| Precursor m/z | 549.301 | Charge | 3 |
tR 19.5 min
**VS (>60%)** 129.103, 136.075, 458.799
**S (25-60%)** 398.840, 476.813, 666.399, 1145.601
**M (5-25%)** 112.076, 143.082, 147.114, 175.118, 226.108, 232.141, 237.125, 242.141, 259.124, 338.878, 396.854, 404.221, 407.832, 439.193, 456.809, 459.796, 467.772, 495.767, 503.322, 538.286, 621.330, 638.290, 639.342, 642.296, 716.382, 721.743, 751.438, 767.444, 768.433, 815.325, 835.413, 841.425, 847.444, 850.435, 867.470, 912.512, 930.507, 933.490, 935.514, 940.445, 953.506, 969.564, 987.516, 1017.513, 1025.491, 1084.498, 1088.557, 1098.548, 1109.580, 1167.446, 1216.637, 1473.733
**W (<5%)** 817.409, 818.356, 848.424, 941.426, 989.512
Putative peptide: LKSTAGTGYTYVTRK
P(correct): 99%
Formula: C73H120N20O23
Calculated mass: 1644.8835 Da
Intensity explained: 35%
Cleavages seen: 9 of 14
Protein match: Large ribosomal subunit protein bL33 (rpmG, Q8NS16)
Location: 12-26
Species: Corynebacterium glutamicum
Measured neutral mass: 1644.881 Da
Marked peaks: 129.103 -> y1-H2O | 136.075 -> Y immonium | 147.114 -> y1 | 503.322 -> y4 | 666.399 -> y5 | 716.382 -> b8 | 767.444 -> y6 | 912.512 -> y7-H2O | 930.507 -> y7 | 987.516 -> y8 | 1088.557 -> y9 | 1145.601 -> y10 | 1216.637 -> y11

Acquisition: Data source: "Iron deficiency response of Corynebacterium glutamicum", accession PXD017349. Sample source (organism): Corynebacterium glutamicum ATCC 13032. Experimental condition: strain: ATCC 13032; genotype: wild type; material: cells; medium: glucose minimal medium; time: late exponential phase; treatment: regular iron; dose: 36 µM iron. Proteolysis was carried out with trypsin. The mass spectrometer was TripleTOF 6600.